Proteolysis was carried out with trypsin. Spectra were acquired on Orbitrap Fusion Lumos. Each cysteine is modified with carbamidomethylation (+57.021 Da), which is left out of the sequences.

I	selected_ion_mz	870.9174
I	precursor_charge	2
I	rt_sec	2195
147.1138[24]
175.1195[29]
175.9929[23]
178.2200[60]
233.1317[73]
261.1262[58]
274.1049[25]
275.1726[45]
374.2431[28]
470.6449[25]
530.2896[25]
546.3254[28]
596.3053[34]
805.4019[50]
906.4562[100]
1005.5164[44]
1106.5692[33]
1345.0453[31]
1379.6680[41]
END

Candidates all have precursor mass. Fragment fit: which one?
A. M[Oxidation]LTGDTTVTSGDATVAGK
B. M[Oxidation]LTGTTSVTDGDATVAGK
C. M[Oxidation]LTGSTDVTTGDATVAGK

Select A (M[Oxidation]LTGDTTVTSGDATVAGK).

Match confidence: secure, 99%
Ion assignments:
147.11	y1
275.17	y3
374.24	y4
546.33	y6
805.40	y9
906.46	y10
1005.52	y11
1106.57	y12
1379.67	y15
261.13	b2
233.13	a2
274.10	internal-TGD